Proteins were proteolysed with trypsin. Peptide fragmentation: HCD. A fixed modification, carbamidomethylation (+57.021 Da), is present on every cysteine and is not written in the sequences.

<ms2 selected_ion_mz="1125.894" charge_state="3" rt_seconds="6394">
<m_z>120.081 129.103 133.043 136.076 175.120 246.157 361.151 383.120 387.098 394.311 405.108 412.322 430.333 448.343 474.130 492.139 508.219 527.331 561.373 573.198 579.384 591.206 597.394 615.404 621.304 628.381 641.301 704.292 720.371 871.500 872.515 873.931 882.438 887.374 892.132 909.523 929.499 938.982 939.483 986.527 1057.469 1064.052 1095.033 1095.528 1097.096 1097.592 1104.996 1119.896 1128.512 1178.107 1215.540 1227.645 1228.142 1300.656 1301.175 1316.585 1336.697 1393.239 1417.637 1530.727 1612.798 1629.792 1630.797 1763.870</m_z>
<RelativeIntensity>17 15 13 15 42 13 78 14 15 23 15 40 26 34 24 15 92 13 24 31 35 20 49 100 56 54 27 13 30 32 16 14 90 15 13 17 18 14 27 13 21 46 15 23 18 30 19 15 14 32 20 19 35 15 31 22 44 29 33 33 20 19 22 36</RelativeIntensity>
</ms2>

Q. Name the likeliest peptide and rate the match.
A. EDCSVLAFVLDHLLPHTQNAEDKDTPALAR - 0.99

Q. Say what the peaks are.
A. {"120.081": "immonium F", "133.043": "immonium C(cam)", "175.120": "y1", "246.157": "y2", "387.098": "b3-18", "405.108": "b3", "474.130": "b4-18", "492.139": "b4", "527.331": "y5", "573.198": "b5-18", "591.206": "b5", "628.381": "y6", "704.292": "b6", "871.500": "y8", "873.931": "y16-17^2+", "882.438": "y16^2+", "938.982": "y17^2+", "939.483": "y17^2+ isotope", "986.527": "y9", "1064.052": "y19^2+", "1095.528": "b19^2+", "1119.896": "parent-18^3+", "1178.107": "y21^2+", "1227.645": "y22^2+", "1228.142": "y22^2+ isotope", "1300.656": "y12", "1301.175": "y23^2+", "1336.697": "y24^2+", "1393.239": "y25^2+", "1612.798": "b14", "1763.870": "y16"}

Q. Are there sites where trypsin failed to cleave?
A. After K23; 1 in total.

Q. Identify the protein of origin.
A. E3 ubiquitin-protein ligase HUWE1 (HUWE1, Q7Z6Z7), residues 2104 to 2133.

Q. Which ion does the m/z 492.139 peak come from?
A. The peak at m/z 492.139 is assigned to b4, which represents the first 4 residues (EDCS), charge 1+.